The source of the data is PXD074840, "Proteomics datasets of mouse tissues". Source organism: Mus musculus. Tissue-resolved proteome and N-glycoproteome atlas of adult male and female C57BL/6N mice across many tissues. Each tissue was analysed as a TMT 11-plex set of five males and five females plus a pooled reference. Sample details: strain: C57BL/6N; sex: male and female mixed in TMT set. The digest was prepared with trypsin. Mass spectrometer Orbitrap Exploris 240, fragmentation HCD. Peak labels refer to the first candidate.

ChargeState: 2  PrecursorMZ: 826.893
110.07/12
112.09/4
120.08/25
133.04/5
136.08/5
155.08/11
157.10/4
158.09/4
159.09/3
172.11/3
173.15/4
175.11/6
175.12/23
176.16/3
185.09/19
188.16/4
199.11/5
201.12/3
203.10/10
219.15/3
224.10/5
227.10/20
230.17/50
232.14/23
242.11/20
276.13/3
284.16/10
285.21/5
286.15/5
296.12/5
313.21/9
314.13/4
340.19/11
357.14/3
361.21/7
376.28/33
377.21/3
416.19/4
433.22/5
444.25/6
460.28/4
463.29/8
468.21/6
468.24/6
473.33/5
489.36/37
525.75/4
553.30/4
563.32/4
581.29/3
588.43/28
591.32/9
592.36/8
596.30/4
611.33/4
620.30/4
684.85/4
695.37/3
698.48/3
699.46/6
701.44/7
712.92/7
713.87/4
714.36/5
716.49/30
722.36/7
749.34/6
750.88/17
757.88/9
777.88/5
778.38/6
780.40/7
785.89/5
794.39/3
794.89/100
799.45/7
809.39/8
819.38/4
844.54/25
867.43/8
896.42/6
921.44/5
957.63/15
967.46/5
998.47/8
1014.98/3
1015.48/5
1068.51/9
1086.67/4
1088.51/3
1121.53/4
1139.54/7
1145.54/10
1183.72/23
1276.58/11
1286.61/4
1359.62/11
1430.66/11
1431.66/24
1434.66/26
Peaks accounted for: 112.09 (imm. R-NH3), 120.08 (imm. F), 158.09 (y1-NH3), 175.12 (y1), 230.17 (intact tag), 286.15 (y2-NH3), 377.21 (b1), 433.22 (y3-NH3), 444.25 (b2-CH4SO), 591.32 (b3-CH4SO), 722.36 (b4-CH4SO), 780.40 (y7), 794.89 (precursor-CH4SO(2+)), 809.39 (b5-CH4SO), 867.43 (y8), 896.42 (b6-CH4SO), 967.46 (b7-CH4SO), 998.47 (y9), 1068.51 (b8-CH4SO), 1139.54 (b9-CH4SO), 1145.54 (y10), 1276.58 (y11), 1286.61 (b10-CH4SO)
Putative peptide: [TMT6plex]-M[Oxidation]MFMSSATAFQR (confidence 85%) or other (confidence 15%)
Formula: C68[13C]4H114N17[15N]O20S3; Monoisotopic mass: 1651.7723 Da; Share of listed intensity explained: 32%; Protein's organism: Mus musculus; Measured neutral mass: 1651.771 Da; Order not fixed by the main ion series: S6-Q11